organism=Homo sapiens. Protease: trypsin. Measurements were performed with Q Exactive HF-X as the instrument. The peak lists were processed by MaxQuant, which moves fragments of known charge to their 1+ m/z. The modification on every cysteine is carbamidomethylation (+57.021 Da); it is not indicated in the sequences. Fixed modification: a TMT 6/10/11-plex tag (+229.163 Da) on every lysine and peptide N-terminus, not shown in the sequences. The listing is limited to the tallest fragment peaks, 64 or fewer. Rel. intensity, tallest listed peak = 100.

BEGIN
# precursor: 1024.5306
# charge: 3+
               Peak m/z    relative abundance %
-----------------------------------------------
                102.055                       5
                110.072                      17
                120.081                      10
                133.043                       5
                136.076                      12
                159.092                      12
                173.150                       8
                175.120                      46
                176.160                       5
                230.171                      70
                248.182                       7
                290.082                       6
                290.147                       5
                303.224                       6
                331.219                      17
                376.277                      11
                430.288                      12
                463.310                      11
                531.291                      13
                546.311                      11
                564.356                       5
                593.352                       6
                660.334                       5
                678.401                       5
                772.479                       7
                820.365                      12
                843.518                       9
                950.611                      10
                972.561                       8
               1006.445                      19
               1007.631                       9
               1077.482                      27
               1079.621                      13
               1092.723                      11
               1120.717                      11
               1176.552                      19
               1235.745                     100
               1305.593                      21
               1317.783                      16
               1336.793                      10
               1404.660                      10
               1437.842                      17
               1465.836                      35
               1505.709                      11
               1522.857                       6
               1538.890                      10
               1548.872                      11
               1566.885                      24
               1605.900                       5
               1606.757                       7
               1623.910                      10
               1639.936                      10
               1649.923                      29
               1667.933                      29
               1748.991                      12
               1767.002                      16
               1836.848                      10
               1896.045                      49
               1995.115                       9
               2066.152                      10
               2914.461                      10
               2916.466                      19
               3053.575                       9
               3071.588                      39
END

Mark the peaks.
1235.745 [b7]; 230.171 [intact tag]; 1896.045 [b13]; 175.120 [y1]; 3071.588 [precursor]; 1465.836 [b9]; 1649.923 [b11-18]; 1667.933 [b11]; 1077.482 [y8]; 1566.885 [b10]; 1305.593 [y10]; 1006.445 [y7]; 1176.552 [y9]; 1437.842 [a9]; 331.219 [b1]; 1767.002 [b12]; 531.291 [y4]; 159.092 [imm W]; 430.288 [b2]; 1748.991 [b12-18]; 136.076 [imm Y]; 820.365 [y6]; 1120.717 [b6]; 1548.872 [b10-18]; 1092.723 [a6]; 1505.709 [y12]; 1639.936 [a11]; 1404.660 [y11]; 950.611 [b4]; 1336.793 [b8]; 1836.848 [y15]; 2066.152 [b15]; 1538.890 [a10]; 1995.115 [b14]; 1007.631 [b5]; 1606.757 [y13]; 593.352 [b3]; 303.224 [a1]; 290.082 [internal-CE]; 133.043 [imm C(cam)]; 660.334 [y5]; 290.147 [y2]; 102.055 [imm E]

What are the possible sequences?
TVYKGLDTETTVEVAWCELQDR, 0.99

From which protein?
Serine/threonine-protein kinase WNK1 (WNK1, Q9H4A3), residues 234 to 255.

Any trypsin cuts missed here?
n = 1; after K4.

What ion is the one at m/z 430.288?
m/z 430.288 is labelled b2, which refers to the first 2 residues (TV), charge 1+.

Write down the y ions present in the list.
y1, y2, y4, y5, y6, y7, y8, y9, y10, y11, y12, y13 and y15.